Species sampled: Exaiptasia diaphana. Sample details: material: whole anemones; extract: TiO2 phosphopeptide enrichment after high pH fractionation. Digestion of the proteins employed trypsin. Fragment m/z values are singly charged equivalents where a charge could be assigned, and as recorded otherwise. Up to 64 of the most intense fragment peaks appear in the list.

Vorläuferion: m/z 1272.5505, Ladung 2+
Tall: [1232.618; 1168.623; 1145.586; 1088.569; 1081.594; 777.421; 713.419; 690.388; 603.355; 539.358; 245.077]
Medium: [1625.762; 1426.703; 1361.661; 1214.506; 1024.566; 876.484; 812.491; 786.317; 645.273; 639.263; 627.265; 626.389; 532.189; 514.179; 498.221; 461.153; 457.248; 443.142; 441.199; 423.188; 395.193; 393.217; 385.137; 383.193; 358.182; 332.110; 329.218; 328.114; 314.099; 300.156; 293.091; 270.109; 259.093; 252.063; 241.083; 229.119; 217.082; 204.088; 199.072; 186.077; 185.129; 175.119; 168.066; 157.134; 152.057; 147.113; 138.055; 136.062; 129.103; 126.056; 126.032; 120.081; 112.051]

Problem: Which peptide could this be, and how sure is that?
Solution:
1. AIDESEIS(ph)EEESGPDVSSPLM(ox)VK (prob. 0.95)

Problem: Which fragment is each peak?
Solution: 129.103 is y1-H2O; 147.113 is y1; 157.134 is a2; 185.129 is b2; 270.109 is int(GPD); 300.156 is b3; 314.099 is int(DES-H2O); 329.218 is y3-CH4SO; 332.110 is int(DES); 358.182 is int(PLM(ox)); 393.217 is y3; 457.248 is int(PLM(ox)V); 461.153 is int(DESE); 498.221 is b5-H2O; 539.358 is y5-CH4SO; 603.355 is y5; 626.389 is y6-CH4SO; 627.265 is b6-H2O; 645.273 is b6; 690.388 is y6; 713.419 is y7-CH4SO; 777.421 is y7; 812.491 is y8-CH4SO; 876.484 is y8; 1024.566 is y10-CH4SO; 1081.594 is y11-CH4SO; 1088.569 is y10; 1145.586 is y11; 1168.623 is y12-CH4SO; 1214.506 is b11-H3PO4; 1232.618 is y12; 1361.661 is y13; 1426.703 is y14-CH4SO

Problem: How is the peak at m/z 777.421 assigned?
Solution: m/z: 777.421 | Ion: y7 | Description: the last 7 residues (SSPLMVK), charge 1+

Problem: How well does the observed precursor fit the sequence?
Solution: The calculated value is m/z 1272.5510, and the resulting error is -0.4 ppm.

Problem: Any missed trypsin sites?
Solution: None.